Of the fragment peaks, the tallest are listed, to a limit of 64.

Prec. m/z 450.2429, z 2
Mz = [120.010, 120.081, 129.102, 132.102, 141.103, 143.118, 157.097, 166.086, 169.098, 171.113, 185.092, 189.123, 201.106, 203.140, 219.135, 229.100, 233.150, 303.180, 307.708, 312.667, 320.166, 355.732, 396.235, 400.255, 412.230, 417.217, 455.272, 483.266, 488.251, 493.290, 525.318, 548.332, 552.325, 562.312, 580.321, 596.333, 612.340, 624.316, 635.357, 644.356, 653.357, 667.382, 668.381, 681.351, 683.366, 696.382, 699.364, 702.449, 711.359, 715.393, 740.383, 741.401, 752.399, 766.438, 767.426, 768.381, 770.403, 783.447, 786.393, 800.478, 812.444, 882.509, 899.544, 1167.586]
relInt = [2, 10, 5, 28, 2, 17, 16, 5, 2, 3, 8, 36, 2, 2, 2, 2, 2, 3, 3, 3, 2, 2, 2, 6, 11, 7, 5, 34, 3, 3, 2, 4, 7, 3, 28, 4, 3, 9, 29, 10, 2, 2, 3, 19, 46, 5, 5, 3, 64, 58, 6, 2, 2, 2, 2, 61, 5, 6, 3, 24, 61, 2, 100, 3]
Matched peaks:
* 132.102 = y1+
* 189.123 = y2+
* 320.166 = y3+
* 417.217 = y4+
* 488.251 = y5+
* 644.356 = y6+
* 715.393 = y7+
* 812.444 = y8+
* 185.092 = b2+
* 412.230 = b4+
* 483.266 = b5+
* 580.321 = b6+
* 711.359 = b7+
* 768.381 = b8+
* 171.113 = y2-H2O+
* 562.312 = b6-H2O+
* 157.097 = a2+
* 455.272 = a5+
* 552.325 = a6+
* 683.366 = a7+
* 740.383 = a8+
* 141.103 = int. PA-CO
* 169.098 = int. PA
* 201.106 = int. PM-CO
* 229.100 = int. PM
* 396.235 = int. PARA
* 493.290 = int. PARAP
Best hit: SPARAPMGL (confidence 0.99)
Mods: none | Calculated monoisotopic mass: 898.4695 Da | Error: +2.0 ppm | Matched intensity: 63% | Backbone bonds with an ion: 8 of 8 | Protein match: Ankyrin repeat and SOCS box protein 2 (ASB2, Q96Q27) | Protein positions: 77-85 | Observed mass: 898.471 Da

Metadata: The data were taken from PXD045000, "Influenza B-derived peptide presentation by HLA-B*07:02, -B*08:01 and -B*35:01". Organism: Homo sapiens. Experimental condition: strain: C1R.B*07:02; material: B-lymphoblastoid cells; genotype: transfected with HLA-B*07:02; treatment: uninfected; extract: HLA class I peptides immunopurified with W6/32 antibody; fraction: pool 5. The peptides were analyzed without enzymatic digestion. Note that the instrument was Q Exactive.